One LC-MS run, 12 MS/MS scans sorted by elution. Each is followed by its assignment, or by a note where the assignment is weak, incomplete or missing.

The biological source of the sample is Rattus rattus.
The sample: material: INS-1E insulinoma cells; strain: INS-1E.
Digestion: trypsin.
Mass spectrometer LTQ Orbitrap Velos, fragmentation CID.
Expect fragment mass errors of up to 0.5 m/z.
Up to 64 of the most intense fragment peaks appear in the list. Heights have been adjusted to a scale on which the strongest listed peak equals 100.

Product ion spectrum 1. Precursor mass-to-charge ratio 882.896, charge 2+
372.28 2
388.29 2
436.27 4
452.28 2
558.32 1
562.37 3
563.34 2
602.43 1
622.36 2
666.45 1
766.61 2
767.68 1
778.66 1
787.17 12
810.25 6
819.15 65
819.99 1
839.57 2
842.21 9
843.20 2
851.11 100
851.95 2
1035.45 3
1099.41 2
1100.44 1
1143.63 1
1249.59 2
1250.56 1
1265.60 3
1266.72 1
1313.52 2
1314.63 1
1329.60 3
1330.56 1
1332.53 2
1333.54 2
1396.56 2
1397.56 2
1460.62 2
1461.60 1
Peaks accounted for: none
Proposed peptides: no reliable match

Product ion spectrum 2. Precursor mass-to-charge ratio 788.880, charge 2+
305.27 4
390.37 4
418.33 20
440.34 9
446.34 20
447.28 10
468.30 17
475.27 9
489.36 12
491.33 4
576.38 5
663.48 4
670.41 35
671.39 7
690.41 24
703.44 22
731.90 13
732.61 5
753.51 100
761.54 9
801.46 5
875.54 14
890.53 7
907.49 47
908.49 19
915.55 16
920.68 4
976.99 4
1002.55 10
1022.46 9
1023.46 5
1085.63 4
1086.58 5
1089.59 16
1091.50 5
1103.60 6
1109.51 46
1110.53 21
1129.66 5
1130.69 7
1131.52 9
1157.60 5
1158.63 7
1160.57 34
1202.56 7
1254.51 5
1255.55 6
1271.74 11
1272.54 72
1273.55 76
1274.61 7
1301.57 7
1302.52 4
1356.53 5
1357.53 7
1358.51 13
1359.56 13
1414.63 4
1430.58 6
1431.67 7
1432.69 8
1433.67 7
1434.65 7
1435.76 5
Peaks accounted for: 446.34 is y4, 907.49 is y7 +NW(diox)E, 1022.46 is y8 +D, 1109.51 is y9 +S, 468.30 is b1 +(itraq8)-Y, 670.41 is b3 +SD, 1002.55 is b5 +NW(diox), 1131.52 is b6 +E, 1202.56 is b7 +A, 1301.57 is b8 +V, 890.53 is y7-17, 1091.50 is y9-18, 440.34 is a1, 1103.60 is a6, 671.39 is b3 13C, 908.49 is y7 13C, 1023.46 is y8 13C, 1110.53 is y9 13C, 1302.52 is b8 13C
Proposed peptides:
1) (itraq8)-YSDNW(diox)EAVTR 80%

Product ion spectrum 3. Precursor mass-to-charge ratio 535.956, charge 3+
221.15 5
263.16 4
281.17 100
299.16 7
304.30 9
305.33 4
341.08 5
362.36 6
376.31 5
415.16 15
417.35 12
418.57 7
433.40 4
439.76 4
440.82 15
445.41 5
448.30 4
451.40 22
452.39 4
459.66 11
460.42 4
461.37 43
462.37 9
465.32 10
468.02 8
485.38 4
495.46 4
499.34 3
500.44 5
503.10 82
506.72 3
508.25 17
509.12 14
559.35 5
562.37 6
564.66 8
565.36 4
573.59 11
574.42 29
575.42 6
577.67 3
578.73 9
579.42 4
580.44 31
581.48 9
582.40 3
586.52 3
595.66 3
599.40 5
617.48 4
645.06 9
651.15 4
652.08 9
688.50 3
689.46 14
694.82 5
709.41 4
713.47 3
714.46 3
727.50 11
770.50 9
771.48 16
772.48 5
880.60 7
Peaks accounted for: 304.30 is y2 +ER, 417.35 is y3 +I, 599.40 is y5 +S(-h2o)L, 713.47 is y6 +N, 770.50 is y7 +G, 459.66 is y8^2 +M(ox), 573.59 is y10^2 +ID, 362.36 is b1 +(itraq8)-G, 461.37 is b2 +V, 574.42 is b3 +I, 689.46 is b4 +D, 652.08 is b10^2, 433.40 is a2, 462.37 is b2 13C, 575.42 is b3 13C
Proposed peptides:
1) (itraq8)-GVIDM(ox)GNS(-h2o)LIER 80%

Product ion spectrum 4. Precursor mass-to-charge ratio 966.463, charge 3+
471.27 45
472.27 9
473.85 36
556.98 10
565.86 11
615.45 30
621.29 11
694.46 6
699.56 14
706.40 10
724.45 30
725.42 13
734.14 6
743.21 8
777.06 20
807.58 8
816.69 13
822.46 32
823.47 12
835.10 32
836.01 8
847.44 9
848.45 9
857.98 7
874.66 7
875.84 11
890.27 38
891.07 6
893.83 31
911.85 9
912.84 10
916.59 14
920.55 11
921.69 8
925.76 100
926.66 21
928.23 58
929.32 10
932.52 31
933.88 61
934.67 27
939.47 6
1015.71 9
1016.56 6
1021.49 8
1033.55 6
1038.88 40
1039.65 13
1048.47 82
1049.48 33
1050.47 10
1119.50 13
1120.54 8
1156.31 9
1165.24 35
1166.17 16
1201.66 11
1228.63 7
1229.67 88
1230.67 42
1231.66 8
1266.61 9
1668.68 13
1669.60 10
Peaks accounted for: 471.27 is y5, 822.46 is y8 +PSS(ph), 1048.47 is y10 +PE, 1119.50 is y11 +A, 1266.61 is y12 +F, 1668.68 is y16, 835.10 is y16^2, 473.85 is b6^2, 1033.55 is b7 +S, 565.86 is b8^2 +P, 1229.67 is b9 +V, 615.45 is b9^2, 699.56 is b11^2 +PA, 743.21 is b12^2 +S, 816.69 is b13^2 +M(ox), 890.27 is b14^2 +F, 925.76 is b15^2 +A, 1038.88 is b17^2 +PE, 621.29 is y6-17, 724.45 is y8-98, 1021.49 is y11-98, 734.14 is b12-18^2, 807.58 is b13-18^2, 916.59 is b15-18^2, 1165.24 is b20-98^2, 1201.66 is a9, 933.88 is prec-98^3, 472.27 is y5 13C, 823.47 is y8 13C, 1049.48 is y10 13C, 1120.54 is y11 13C, 1230.67 is b9 13C, 1669.60 is y16 13C
Proposed peptides:
1) (itraq8)-SRSPVDSPVPASM(ox)FAPEPSS(ph)PGAAR 90%
2) (itraq8)-SRSPVDSPVPASM(ox)FAPEPS(ph)SPGAAR 5%
Too few site-determining ions to place the modification firmly.
Backbone bonds with an ion: 11 of 24; From protein: GTP-binding protein 1 (Gtpbp1, D2XV59)

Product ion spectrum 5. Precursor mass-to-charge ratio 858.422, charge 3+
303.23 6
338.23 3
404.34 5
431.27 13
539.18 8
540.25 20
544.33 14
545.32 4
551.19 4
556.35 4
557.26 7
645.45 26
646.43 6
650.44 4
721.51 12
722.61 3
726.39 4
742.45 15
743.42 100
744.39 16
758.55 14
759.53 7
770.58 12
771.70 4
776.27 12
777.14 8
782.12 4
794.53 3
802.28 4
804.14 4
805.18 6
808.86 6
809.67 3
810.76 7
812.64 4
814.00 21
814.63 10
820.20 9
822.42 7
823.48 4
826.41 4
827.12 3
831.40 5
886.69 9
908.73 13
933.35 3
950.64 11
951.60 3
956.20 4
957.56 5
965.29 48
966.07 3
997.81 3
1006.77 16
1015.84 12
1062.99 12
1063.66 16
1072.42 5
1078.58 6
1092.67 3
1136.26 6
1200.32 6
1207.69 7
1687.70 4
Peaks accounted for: 303.23 is y2 +QR, 431.27 is y3 +Q, 544.33 is y4 +L, 645.45 is y5 +T, 758.55 is y6 +L, 886.69 is y7 +Q, 957.56 is y8 +A, 812.64 is y13^2, 404.34 is b1 +(itraq8)-V, 650.44 is b3 +M(ox)V, 721.51 is b4 +A, 822.42 is b5 +T, 950.64 is b6 +Q, 1078.58 is b7 +Q, 1207.69 is b8 +E, 808.86 is b11^2 +MM(diox)D, 1687.70 is b12 +A, 908.73 is b13^2 +Q, 965.29 is b14^2 +L, 1015.84 is b15^2 +T, 1136.26 is b17^2 +LQ, 1200.32 is b18^2 +Q, 742.45 is b10-18^2, 956.20 is b14-18^2, 1006.77 is b15-18^2, 1062.99 is b16-18^2, 794.53 is a5, 545.32 is y4 13C, 646.43 is y5 13C, 722.61 is b4 13C, 759.53 is y6 13C, 823.48 is b5 13C, 951.60 is b6 13C
Proposed peptides:
1) (itraq8)-VM(ox)VATQQEMM(diox)DAQLTLQQR 55%
2) (itraq8)-VM(ox)VATQQEM(diox)MDAQLTLQQR 30%
Too few site-determining ions to place the modification firmly.
From protein: NADH dehydrogenase [ubiquinone] 1 beta subcomplex subunit 7 (Ndufb7, D3ZLT1)

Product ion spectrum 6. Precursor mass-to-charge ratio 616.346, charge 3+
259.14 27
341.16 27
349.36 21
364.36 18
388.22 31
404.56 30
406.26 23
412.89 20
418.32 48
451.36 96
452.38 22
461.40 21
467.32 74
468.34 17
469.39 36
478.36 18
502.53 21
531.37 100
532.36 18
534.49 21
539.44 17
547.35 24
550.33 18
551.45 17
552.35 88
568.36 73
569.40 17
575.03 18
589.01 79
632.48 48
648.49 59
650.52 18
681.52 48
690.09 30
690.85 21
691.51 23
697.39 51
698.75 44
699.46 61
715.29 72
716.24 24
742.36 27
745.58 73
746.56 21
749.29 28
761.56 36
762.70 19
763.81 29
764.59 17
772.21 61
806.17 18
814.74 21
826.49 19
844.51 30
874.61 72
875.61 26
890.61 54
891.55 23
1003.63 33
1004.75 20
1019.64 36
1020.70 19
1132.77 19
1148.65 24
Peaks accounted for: 451.36 is y1 +K(itraq8), 552.35 is y2 +T, 844.51 is y4 +EM(diox), 418.32 is b1 +(itraq8)-L, 531.37 is b2 +I, 632.48 is b3 +T, 745.58 is b4 +L, 874.61 is b5 +E, 1003.63 is b6 +E, 502.53 is b6^2, 1132.77 is b7 +E, 648.49 is b8^2 +M(diox), 698.75 is b9^2 +T, 826.49 is y4-18, 690.09 is b9-18^2, 715.29 is y3 or y9^2, 452.38 is y1 13C, 532.36 is b2 13C, 746.56 is b4 13C, 875.61 is b5 13C, 1004.75 is b6 13C
Proposed peptides:
1) (itraq8)-LITLEEEM(diox)TK(itraq8) 90%
Backbone bonds with an ion: 9 of 9; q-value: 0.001; From protein: Protein disulfide-isomerase (P4hb, P04785)

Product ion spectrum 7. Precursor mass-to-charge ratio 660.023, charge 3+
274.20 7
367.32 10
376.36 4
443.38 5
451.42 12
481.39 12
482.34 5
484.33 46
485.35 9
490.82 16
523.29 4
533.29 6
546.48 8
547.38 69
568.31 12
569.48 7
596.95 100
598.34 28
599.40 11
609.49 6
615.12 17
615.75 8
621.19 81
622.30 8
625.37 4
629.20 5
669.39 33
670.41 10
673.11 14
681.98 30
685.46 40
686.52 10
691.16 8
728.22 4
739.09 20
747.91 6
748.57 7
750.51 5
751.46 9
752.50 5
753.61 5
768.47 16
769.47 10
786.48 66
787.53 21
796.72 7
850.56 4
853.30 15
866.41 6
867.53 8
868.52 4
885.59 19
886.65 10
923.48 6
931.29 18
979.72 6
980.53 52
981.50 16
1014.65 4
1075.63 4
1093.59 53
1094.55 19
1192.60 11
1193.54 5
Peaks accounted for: 274.20 is y2 +RV, 484.33 is y4 +PL, 598.34 is y5 +N, 685.46 is y6 +S, 786.48 is y7 +T, 885.59 is y8 +V, 443.38 is y8^2, 376.36 is b1 +(itraq8)-A, 523.29 is b2 +M(ox), 751.46 is b4 +VE, 866.41 is b5 +N(deam), 923.48 is b6 +G, 980.53 is b7 +G, 1093.59 is b8 +L, 547.38 is b8^2, 1192.60 is b9 +V, 596.95 is b9^2, 747.91 is b12^2 +TSN, 853.30 is b14^2 +PL, 931.29 is b15^2 +R, 768.47 is y7-18, 867.53 is y8-18, 1075.63 is b8-18, 681.98 is b11-18^2, 739.09 is b12-18^2, 490.82 is y9-18^2 or b7^2, 485.35 is y4 13C, 599.40 is y5 13C, 686.52 is y6 13C, 752.50 is b4 13C, 787.53 is y7 13C, 886.65 is y8 13C, 981.50 is b7 13C, 1094.55 is b8 13C, 1193.54 is b9 13C
Proposed peptides:
1) (itraq8)-AM(ox)VEN(deam)GGLVTSNPLRV 98%
Backbone bonds with an ion: 13 of 15; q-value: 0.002; From protein: Very long-chain specific acyl-CoA dehydrogenase, mitochondrial (Acadvl, P45953)

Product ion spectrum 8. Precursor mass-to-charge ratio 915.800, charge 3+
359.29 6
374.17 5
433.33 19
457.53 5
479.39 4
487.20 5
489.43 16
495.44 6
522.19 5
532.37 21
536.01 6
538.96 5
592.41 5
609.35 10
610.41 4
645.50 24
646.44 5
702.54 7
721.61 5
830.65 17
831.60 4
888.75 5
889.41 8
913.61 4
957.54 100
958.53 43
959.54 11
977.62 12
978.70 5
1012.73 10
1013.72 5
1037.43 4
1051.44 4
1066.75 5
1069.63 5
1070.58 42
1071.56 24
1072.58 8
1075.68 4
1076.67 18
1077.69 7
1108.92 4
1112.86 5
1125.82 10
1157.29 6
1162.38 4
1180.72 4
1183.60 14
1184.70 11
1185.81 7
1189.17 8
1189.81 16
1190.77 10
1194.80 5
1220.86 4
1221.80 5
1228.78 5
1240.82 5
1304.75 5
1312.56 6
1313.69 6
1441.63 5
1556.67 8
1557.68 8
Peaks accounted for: 359.29 is y3 +SPR, 522.19 is y4 +Y, 609.35 is y5 +S, 957.54 is y9, 479.39 is y9^2, 1070.58 is y10 +L, 536.01 is y10^2, 1183.60 is y11 +L, 1312.56 is y12 +E, 1441.63 is y13 +E, 721.61 is y13^2, 1556.67 is y14 +D, 1157.29 is y21^2, 433.33 is b1 +(itraq8)-Q, 532.37 is b2 +V, 645.50 is b3 +L, 702.54 is b4 +G, 830.65 is b5 +Q, 977.62 is b6 +M(ox), 489.43 is b6^2, 1076.67 is b7 +V, 1189.81 is b8 +I, 1304.75 is b9 +D, 1112.86 is b18^2, 1228.78 is b20-18^2, 610.41 is y5 13C, 646.44 is b3 13C, 831.60 is b5 13C, 978.70 is b6 13C, 1071.56 is y10 13C, 1077.69 is b7 13C, 1184.70 is y11 13C, 1190.77 is b8 13C, 1313.69 is y12 13C, 1557.68 is y14 13C
Proposed peptides:
1) (itraq8)-QVLGQM(ox)VIDEELLGD(-h2o)GHSYSPR 70%
2) (itraq8)-QVLGQM(ox)VIDEELLGDGHS(-h2o)YSPR 15%
Too few site-determining ions to place the modification firmly.
From protein: Proteasome subunit beta type-4 (Psmb4, G3V8U9)

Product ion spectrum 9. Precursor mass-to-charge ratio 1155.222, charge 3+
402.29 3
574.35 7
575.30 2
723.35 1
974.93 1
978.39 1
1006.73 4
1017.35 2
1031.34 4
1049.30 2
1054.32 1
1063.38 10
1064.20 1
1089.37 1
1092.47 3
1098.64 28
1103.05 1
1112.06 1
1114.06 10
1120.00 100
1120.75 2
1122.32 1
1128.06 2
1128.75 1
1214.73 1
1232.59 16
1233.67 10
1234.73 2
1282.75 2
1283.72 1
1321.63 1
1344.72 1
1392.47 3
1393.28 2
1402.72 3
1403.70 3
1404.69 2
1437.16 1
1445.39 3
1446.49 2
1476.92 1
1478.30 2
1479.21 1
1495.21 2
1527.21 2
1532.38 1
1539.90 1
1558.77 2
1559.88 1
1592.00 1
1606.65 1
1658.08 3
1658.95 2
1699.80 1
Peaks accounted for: 402.29 is y3 +NIR, 574.35 is y5 +GD, 1282.75 is b9, 1658.08 is b12 +YLV, 1063.38 is b16^2, 1120.00 is b17^2 +P(ox), 575.30 is y5 13C, 1283.72 is b9 13C, 1658.95 is b12 13C
Proposed peptides:
1) (itraq8)-TTVSM(ox)ALEEYLVC(cam)HGIP(ox)C(cam)YTLDGDNIR 35%

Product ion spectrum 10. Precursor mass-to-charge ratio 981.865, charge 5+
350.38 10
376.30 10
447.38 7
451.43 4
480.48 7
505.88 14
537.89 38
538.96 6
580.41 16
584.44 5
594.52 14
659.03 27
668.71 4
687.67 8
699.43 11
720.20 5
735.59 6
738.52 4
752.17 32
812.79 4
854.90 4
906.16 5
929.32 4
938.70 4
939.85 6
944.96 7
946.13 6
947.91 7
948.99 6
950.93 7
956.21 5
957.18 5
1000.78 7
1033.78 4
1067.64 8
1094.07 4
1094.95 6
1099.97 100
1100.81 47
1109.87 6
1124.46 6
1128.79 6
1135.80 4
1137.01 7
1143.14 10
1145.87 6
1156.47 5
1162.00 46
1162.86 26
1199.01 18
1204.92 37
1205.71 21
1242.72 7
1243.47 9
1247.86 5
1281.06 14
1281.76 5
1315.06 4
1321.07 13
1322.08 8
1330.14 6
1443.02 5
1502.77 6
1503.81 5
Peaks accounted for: none
Proposed peptides: unknown

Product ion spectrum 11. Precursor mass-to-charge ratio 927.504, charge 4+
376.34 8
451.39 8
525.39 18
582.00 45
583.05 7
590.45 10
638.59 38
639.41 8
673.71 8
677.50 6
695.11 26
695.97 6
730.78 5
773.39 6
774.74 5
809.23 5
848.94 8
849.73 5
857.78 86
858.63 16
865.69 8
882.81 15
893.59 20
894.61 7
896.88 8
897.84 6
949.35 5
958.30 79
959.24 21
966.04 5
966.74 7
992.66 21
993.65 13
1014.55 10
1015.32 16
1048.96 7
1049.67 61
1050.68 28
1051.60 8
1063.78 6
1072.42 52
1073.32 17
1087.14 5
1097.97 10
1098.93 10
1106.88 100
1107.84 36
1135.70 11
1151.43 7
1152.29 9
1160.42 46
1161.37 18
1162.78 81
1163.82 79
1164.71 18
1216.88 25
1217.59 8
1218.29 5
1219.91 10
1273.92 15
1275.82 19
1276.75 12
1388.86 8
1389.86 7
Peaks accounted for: none
Proposed peptides: no reliable match

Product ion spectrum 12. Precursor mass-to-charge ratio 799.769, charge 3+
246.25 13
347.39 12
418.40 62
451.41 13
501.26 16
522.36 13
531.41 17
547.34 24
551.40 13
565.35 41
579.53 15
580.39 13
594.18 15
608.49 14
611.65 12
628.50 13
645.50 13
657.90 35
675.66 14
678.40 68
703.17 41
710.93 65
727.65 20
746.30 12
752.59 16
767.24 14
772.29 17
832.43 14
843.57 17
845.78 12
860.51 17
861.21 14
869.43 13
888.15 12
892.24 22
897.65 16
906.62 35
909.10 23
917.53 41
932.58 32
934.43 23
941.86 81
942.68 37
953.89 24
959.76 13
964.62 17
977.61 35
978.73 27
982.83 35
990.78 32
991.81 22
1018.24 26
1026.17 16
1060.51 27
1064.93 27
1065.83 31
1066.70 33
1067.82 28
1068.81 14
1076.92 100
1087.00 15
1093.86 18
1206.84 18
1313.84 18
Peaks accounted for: none
Proposed peptides: unassigned